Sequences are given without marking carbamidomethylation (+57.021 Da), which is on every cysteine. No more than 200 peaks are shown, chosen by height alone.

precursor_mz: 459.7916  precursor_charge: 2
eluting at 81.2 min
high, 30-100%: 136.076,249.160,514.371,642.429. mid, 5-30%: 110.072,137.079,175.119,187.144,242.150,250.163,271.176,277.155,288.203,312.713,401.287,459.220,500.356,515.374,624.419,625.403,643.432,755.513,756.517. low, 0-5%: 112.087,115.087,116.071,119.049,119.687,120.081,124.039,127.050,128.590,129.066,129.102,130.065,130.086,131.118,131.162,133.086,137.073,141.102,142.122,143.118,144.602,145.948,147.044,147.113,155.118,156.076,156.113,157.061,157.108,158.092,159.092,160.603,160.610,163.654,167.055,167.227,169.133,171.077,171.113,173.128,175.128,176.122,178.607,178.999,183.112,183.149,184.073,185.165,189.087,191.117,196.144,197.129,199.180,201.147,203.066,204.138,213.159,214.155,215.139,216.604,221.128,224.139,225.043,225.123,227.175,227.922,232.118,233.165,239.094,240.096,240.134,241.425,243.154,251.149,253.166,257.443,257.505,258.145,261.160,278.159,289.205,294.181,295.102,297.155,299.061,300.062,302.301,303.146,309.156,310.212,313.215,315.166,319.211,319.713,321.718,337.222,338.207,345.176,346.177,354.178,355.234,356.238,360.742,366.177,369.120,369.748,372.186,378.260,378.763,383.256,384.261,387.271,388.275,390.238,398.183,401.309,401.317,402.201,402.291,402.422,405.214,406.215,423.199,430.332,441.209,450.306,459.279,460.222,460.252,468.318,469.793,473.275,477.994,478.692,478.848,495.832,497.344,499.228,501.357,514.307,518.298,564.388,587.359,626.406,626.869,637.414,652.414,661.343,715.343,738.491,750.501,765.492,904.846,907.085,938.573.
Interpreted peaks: 175.119 = y1 +R, 288.203 = y2 +L, 401.287 = y3 +I, 514.371 = y4 +L, 642.429 = y5 +Q, 321.718 = y5++, 755.513 = y6 +L, 378.260 = y6++, 277.155 = b2 +YL, 405.214 = b3 +Q, 518.298 = b4 +L, 157.108 = y1-H2O, 158.092 = y1-NH3, 271.176 = y2-NH3, 384.261 = y3-NH3, 497.344 = y4-NH3, 625.403 = y5-NH3, 738.491 = y6-NH3, 369.748 = y6-NH3++, 249.160 = a2, 199.180 = internal LI-CO, 214.155 = internal LQ-CO, 227.175 = internal LI, 242.150 = internal LQ, 355.234 = internal LQL, 468.318 = internal LQLI, 112.087 = imm. R-NH3, 136.076 = imm. Y, 137.079 = imm. Y isotope, 176.122 = y1 isotope, 243.154 = internal LQ isotope, 250.163 = a2 isotope, 278.159 = b2 isotope, 289.205 = y2 isotope, 356.238 = internal LQL isotope, 378.763 = y6++ isotope, 406.215 = b3 isotope, 515.374 = y4 isotope, 626.406 = y5-NH3 isotope, 643.432 = y5 isotope, 756.517 = y6 isotope
Candidates, best first:
* YLQLILR (more likely than not)
* YLQLLIR (less likely)

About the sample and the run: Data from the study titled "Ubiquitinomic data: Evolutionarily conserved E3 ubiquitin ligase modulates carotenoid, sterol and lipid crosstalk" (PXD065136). Derived from Phaffia rhodozyma. Conditions of this sample: strain: CBS 6938; genotype: wild type; material: cells; time: 12 h culture; extract: K-ε-GG ubiquitin remnant peptide enrichment. The protein sample was treated with trypsin for digestion. Which instrument and fragmentation? Q Exactive HF-X and HCD.